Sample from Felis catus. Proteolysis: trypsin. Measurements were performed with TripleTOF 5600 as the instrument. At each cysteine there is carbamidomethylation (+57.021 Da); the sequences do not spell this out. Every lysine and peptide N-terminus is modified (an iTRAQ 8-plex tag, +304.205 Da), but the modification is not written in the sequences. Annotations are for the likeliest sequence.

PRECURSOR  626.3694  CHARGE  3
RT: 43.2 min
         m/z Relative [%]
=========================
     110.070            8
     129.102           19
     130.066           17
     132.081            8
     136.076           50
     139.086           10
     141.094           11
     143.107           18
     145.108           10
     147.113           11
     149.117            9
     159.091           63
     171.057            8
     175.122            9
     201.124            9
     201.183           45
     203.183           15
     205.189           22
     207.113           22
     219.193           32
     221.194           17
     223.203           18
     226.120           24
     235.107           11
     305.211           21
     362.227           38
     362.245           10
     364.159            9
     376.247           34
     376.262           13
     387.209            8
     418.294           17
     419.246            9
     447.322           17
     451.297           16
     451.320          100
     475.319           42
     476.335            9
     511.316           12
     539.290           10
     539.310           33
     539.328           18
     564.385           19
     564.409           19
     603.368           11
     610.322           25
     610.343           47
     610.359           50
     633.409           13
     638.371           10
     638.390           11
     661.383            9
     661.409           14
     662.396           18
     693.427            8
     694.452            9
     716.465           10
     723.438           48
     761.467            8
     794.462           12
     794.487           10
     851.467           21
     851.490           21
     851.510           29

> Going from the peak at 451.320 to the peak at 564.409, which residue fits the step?
Gap 113.089: leucine or isoleucine (L/I), residue mass 113.084.

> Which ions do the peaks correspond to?
y1+ = 451.320 | y2+ = 564.409 | b1+ = 376.247 | b2+ = 539.310 | b3+ = 610.343 | b4+ = 723.438 | b5+ = 794.462 | b6+ = 851.490 | y10-NH3++ = 661.383 | a2+ = 511.316 | imm(Y) = 136.076 | tag ion = 305.211

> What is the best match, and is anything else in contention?
AYALAGVSFEIK (99%)

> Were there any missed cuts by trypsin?
Zero.

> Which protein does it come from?
Prealbumin-like fold domain-containing protein (A0ABI7XI82), residues 872 to 883; number of other genes with the same peptide: 6.

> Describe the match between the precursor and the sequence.
The theoretical m/z is 626.3713, which gives an error of -3.0 ppm.

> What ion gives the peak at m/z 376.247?
That's b1+ at m/z 376.247, in other words the first residue (A), charge 1+.